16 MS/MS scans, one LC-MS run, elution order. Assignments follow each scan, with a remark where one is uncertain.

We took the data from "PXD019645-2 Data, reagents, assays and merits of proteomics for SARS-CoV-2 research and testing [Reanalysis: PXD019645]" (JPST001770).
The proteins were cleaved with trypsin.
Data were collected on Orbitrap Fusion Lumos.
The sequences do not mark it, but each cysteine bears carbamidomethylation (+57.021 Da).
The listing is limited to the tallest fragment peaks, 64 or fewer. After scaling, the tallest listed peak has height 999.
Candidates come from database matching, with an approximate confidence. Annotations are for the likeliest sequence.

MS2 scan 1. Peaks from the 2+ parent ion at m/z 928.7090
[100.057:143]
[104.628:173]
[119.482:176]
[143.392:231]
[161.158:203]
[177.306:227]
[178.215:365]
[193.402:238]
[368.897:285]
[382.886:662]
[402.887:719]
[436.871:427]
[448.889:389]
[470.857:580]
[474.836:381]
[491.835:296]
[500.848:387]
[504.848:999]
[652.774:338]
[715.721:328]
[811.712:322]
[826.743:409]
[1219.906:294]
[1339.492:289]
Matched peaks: no ion series assigned
Candidate sequences: no reliable match

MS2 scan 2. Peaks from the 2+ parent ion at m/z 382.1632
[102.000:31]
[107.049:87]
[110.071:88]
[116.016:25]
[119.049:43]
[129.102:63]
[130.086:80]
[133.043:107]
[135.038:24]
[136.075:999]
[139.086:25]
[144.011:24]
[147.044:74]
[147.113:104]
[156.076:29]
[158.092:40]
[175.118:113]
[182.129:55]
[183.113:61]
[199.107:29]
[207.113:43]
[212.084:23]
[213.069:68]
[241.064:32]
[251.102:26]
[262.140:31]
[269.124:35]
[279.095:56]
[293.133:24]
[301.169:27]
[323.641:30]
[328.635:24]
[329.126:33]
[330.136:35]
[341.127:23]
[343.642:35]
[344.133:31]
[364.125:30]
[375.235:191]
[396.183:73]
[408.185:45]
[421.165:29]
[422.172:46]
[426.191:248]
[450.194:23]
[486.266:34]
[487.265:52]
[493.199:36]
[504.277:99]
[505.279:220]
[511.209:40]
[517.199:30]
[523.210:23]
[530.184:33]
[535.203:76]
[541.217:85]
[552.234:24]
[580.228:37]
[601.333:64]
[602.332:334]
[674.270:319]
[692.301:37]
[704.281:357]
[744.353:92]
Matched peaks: no ion series assigned
Candidate sequences: not identified

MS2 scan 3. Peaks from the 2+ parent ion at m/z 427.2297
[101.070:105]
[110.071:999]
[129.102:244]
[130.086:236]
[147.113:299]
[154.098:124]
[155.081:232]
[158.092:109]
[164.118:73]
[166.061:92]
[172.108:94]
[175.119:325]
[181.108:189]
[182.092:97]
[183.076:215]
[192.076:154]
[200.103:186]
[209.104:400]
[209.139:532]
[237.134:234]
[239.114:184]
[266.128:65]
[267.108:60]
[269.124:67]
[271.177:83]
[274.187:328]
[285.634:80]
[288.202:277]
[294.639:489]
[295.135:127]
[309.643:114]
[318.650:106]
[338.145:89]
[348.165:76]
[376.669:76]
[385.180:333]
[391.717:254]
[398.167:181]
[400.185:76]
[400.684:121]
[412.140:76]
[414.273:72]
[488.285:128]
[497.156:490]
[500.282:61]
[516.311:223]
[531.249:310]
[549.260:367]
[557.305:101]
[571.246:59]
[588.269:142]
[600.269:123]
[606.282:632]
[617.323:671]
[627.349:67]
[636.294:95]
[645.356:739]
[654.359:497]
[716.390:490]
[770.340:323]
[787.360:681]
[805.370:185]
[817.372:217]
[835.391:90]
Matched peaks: y1 +R at 175.119; y2 +L at 288.202; y4 +AE at 488.285; y5 +E at 617.323; y6 +V at 716.390; b2 +HV at 237.134; y1-NH3 at 158.092; y2-NH3 at 271.177; b3-H2O at 348.165; a2 at 209.139; immonium H at 110.071
Candidate sequences:
  HVEAELR: 80%

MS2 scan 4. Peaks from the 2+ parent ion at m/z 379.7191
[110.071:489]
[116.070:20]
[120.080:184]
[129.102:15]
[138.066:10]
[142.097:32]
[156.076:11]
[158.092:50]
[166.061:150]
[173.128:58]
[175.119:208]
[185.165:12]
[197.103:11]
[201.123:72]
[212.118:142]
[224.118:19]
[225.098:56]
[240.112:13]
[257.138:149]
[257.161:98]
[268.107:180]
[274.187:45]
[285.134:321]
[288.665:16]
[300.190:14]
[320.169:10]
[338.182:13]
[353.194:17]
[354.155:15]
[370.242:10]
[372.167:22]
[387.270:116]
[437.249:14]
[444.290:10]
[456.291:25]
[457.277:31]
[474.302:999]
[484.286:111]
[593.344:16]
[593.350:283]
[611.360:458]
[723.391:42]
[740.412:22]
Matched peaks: no ion series assigned
Candidate sequences: no reliable match

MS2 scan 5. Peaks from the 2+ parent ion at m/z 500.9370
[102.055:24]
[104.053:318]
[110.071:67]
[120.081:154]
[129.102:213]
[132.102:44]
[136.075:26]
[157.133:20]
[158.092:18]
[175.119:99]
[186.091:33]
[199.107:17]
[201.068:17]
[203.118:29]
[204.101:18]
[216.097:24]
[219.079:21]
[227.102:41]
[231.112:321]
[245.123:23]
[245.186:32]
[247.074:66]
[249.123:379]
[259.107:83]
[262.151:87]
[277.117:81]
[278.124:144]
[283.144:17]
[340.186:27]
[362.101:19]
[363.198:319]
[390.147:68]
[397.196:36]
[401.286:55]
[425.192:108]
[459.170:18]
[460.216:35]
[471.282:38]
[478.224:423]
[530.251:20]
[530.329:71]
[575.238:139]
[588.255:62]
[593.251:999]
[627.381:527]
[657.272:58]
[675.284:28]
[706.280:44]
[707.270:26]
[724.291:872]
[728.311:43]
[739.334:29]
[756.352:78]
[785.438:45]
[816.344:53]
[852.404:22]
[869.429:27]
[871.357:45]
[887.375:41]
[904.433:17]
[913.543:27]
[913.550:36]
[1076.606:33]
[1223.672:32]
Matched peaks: no ion series assigned
Candidate sequences: unidentified

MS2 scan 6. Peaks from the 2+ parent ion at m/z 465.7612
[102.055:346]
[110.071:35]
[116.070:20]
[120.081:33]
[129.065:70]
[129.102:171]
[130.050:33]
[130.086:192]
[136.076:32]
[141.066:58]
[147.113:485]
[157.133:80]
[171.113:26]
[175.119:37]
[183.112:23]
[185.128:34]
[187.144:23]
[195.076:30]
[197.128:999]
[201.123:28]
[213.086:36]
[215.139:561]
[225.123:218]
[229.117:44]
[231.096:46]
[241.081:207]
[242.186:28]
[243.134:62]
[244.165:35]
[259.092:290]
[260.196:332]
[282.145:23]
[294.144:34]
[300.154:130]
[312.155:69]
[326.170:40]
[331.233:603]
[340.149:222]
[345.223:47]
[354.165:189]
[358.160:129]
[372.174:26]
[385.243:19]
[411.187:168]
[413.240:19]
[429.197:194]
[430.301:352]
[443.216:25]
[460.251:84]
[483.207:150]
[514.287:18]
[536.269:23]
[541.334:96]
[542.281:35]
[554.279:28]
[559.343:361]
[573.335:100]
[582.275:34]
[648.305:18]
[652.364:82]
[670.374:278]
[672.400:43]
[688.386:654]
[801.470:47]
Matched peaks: y1 +K at 147.113; y2 +I at 260.196; y3 +A at 331.233; y4 +V at 430.301; y5 +E at 559.343; y6 +E at 688.386; y7 +L at 801.470; b2 +EL at 243.134; b3 +E at 372.174; y1-H2O at 129.102; y1-NH3 at 130.086; y2-H2O at 242.186; y5-H2O at 541.334; y6-H2O at 670.374; b2-H2O at 225.123; b3-H2O at 354.165; b4-H2O at 483.207; b5-H2O at 582.275; a1 at 102.055; a2 at 215.139; internal AI-CO at 157.133; internal VA at 171.113; internal AI at 185.128; internal EV-CO at 201.123; internal EV at 229.117; internal EE-CO at 231.096; internal EE-H2O at 241.081; internal EE at 259.092; internal EVA-H2O at 282.145; internal EVA at 300.154; internal EEV-H2O at 340.149; internal EEV at 358.160; internal EVAI at 413.240; internal EEVA at 429.197
Candidate sequences:
  ELEEVAIK: 99%
Error: +0.9 ppm; Bond coverage: 7 of 7

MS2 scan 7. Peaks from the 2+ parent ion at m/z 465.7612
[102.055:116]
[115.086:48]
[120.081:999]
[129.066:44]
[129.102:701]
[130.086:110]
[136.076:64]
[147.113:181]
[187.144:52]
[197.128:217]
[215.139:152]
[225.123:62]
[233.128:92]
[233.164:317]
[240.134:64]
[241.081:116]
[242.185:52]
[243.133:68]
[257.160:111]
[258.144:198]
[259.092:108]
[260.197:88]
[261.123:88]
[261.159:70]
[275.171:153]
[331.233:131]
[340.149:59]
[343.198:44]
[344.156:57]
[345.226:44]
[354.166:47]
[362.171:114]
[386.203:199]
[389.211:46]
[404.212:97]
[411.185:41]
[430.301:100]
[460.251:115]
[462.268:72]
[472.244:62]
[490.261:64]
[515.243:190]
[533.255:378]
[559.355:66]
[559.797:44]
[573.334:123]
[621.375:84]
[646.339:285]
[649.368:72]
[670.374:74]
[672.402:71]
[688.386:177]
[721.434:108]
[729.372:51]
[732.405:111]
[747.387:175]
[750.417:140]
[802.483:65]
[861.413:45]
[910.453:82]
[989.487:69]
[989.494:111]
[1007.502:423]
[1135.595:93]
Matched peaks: y1 +K at 147.113; y2 +I at 260.197; y3 +A at 331.233; y4 +V at 430.301; y6 +EE at 688.386; b2 +EL at 243.133; y1-H2O at 129.102; y1-NH3 at 130.086; y2-H2O at 242.185; y6-H2O at 670.374; b2-H2O at 225.123; b3-H2O at 354.166; a1 at 102.055; a2 at 215.139
Candidate sequences:
  ELEEVAIK: 80%
  LEEEVALK: 15%

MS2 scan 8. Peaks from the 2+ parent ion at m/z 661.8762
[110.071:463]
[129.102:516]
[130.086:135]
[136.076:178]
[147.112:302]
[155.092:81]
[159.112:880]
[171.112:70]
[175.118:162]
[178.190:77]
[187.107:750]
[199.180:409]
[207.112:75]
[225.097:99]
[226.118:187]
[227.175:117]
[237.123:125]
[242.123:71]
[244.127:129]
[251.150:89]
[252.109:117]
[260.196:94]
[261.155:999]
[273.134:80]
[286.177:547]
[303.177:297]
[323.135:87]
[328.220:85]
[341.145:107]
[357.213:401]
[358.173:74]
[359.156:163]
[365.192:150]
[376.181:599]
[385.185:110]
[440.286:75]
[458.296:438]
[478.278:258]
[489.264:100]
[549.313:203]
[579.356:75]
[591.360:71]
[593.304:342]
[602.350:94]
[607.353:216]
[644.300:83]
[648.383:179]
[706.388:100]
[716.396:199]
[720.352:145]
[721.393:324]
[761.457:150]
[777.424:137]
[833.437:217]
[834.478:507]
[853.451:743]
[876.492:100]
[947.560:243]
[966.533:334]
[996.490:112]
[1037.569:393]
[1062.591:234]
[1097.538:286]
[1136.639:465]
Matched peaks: no ion series assigned
Candidate sequences: unknown

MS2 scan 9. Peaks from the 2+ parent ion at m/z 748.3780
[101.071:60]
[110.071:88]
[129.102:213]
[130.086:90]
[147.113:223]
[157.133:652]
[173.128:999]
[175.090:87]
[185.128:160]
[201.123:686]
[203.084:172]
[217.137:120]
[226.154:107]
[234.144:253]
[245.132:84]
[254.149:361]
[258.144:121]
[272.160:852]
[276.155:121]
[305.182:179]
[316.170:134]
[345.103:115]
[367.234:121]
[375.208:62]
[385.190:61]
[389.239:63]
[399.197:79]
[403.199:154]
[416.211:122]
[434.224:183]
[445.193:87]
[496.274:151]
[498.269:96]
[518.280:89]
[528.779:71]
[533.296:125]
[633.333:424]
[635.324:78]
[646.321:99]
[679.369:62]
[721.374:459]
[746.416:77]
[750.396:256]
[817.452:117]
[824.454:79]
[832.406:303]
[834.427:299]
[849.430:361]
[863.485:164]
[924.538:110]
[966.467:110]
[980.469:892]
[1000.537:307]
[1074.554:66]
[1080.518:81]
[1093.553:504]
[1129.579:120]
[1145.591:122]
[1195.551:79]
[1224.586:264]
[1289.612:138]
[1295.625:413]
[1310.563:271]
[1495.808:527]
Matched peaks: y1 +K at 147.113; y9 at 1093.553; y10 +M at 1224.586; y11 +A at 1295.625; b2 +LS at 201.123; b3 +A at 272.160; b4 +M at 403.199; y1-H2O at 129.102; y1-NH3 at 130.086; y2-NH3 at 258.144; b3-H2O at 254.149; b4-H2O at 385.190; a2 at 173.128; a4 at 375.208; immonium Q at 101.071
Candidate sequences:
  LSAMFEVNTDLQK: 85%
Error: +1.7 ppm; Bond coverage: 4 of 12

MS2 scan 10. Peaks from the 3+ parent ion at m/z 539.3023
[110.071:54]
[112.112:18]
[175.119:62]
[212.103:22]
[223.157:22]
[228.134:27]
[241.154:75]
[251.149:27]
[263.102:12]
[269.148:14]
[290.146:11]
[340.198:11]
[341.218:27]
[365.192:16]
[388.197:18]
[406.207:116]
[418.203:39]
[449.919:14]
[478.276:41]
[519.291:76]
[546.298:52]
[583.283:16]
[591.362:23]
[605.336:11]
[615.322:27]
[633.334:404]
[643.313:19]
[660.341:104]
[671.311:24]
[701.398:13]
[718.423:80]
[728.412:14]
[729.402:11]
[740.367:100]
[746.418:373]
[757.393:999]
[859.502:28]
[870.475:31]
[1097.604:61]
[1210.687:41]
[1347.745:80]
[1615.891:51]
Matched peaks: no ion series assigned
Candidate sequences: none found

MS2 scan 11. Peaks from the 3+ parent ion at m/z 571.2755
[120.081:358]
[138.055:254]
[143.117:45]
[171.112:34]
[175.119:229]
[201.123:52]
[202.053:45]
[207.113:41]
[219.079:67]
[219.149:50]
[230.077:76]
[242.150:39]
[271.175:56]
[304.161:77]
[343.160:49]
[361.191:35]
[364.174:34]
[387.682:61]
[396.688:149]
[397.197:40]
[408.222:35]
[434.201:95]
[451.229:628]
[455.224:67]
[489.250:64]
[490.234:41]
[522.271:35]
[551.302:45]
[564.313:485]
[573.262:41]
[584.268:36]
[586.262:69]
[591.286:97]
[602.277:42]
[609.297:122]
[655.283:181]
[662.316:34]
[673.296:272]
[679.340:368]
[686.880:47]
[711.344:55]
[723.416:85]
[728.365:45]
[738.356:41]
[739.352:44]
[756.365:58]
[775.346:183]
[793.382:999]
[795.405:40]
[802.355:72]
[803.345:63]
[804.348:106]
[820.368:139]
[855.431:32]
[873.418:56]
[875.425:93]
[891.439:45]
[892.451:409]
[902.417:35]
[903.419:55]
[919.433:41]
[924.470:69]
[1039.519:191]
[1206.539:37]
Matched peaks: no ion series assigned
Candidate sequences: unknown

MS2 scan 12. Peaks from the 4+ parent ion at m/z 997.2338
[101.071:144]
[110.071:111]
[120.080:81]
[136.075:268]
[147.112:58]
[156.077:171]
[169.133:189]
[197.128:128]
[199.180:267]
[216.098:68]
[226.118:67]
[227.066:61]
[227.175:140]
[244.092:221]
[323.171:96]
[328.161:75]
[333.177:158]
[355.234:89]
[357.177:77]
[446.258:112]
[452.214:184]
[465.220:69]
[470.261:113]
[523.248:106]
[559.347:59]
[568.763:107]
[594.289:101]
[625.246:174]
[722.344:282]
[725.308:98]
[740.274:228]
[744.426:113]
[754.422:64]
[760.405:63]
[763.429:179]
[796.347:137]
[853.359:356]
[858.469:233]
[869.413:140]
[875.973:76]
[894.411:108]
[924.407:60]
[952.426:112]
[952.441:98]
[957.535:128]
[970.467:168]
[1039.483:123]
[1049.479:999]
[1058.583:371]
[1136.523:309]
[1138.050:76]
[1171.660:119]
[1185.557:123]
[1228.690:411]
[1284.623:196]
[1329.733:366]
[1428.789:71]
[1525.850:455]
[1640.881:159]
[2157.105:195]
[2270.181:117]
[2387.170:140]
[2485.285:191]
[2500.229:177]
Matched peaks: no ion series assigned
Candidate sequences: unassigned
Some peaks fit a peptide that may have been co-isolated: LIQDPVTGLTVNGQIIGEK [z=2] - y1 at 147.112; b2 at 227.175; y3 at 333.177; b3 at 355.234; y4 at 446.258; b4 at 470.261; y5 at 559.347; y7 at 744.426; y8 at 858.469; y9 at 957.535; y10 at 1058.583; y12 at 1228.690; y13 at 1329.733; y15 at 1525.850; y16 at 1640.881

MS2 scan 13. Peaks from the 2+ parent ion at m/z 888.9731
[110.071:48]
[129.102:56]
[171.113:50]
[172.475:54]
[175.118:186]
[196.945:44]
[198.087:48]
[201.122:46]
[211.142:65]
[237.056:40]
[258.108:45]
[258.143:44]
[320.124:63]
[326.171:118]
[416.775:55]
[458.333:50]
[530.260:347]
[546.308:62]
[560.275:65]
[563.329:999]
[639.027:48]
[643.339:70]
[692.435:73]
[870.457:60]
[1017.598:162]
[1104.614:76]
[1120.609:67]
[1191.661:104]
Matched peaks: y4 at 458.333; y6 +SF at 692.435; y9 +PDL at 1017.598; y11 +SS at 1191.661; b2 +LG at 171.113; b3 +S at 258.143; y1-H2O at 129.102
Candidate sequences:
  LGSAEQSSPDLSFLVVK: 90%
Error: +0.6 ppm; Bond coverage: 6 of 16

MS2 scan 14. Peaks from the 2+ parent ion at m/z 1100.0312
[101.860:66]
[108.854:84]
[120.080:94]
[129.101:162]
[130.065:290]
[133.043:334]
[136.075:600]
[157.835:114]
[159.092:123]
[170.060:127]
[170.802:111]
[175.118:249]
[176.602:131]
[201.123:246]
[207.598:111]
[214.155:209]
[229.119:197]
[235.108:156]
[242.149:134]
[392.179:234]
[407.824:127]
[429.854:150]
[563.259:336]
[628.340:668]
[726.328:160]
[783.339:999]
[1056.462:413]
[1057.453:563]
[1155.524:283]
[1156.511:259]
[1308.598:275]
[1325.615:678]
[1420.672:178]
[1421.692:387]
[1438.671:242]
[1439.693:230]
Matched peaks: no ion series assigned
Candidate sequences: unassigned

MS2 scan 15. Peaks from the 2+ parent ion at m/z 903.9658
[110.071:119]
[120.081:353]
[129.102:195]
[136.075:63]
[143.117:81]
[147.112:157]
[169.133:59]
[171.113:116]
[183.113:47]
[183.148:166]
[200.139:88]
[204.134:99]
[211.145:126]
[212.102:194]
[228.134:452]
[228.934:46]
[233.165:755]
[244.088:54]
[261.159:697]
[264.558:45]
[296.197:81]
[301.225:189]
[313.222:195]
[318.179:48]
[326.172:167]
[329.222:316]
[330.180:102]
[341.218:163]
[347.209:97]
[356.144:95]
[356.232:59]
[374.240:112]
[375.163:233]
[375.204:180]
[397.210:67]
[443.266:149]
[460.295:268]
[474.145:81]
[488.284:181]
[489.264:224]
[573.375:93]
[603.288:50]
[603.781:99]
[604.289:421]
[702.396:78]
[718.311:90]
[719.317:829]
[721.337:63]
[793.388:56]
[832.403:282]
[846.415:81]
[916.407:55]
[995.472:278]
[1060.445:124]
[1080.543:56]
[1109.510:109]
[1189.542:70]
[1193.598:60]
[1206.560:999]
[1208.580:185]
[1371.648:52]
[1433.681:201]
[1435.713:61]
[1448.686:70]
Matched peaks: no ion series assigned
Candidate sequences: no confident match

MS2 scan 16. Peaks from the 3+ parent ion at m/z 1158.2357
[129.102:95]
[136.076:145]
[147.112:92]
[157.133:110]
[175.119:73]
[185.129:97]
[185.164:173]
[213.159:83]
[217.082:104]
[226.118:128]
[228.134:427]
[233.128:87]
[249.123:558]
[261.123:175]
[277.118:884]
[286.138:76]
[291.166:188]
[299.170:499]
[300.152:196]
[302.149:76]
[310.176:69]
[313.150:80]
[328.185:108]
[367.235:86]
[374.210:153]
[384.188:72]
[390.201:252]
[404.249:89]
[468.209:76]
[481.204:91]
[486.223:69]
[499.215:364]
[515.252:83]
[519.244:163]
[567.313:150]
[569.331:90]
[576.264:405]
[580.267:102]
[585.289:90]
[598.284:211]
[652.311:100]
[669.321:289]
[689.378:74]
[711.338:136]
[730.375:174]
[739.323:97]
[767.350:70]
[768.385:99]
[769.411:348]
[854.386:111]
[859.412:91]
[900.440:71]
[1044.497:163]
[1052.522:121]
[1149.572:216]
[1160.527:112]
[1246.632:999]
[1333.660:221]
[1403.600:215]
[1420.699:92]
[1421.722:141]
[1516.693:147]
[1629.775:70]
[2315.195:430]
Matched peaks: no ion series assigned
Candidate sequences: unknown